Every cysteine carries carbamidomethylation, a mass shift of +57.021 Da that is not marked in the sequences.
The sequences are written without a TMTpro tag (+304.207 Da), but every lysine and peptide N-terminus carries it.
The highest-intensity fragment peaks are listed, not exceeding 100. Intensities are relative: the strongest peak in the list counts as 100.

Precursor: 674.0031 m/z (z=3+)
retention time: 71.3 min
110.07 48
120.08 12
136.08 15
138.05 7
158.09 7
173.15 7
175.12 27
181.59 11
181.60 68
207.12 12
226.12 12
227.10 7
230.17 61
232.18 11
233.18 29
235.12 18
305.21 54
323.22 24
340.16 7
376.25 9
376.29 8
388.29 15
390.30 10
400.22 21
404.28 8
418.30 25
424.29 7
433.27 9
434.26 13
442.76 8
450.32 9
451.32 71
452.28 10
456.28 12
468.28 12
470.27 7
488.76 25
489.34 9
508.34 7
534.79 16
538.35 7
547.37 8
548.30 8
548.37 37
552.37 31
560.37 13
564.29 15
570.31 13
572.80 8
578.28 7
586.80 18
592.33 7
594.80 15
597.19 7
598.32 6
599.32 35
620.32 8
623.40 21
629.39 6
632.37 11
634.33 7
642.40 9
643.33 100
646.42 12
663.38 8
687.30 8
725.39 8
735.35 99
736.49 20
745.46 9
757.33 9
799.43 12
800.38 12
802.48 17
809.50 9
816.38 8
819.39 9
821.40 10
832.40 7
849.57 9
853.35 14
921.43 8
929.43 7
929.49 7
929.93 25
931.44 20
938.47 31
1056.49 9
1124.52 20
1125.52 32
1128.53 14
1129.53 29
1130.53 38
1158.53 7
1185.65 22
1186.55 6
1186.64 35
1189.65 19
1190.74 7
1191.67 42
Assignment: EGEDPPDGFMAPK + a sodium ion in place of a proton (+21.982 Da) (site open) (0.90)
Neutral mass: 2018.987 Da
Peaks accounted for: 120.08 -> imm(F); 305.21 -> intact tag; 434.26 -> b1; 451.32 -> y1; 548.37 -> y2; 592.33 -> a3; 594.80 -> y8^2; 620.32 -> b3; 634.33 -> y9-H2O^2; 643.33 -> y9^2; 735.35 -> b4; 832.40 -> b5

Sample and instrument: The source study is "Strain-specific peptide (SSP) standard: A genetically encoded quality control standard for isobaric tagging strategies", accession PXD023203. Source species: Mus musculus. The enzyme used for digestion was trypsin. Precursors were fragmented using HCD; instrument: Orbitrap Eclipse.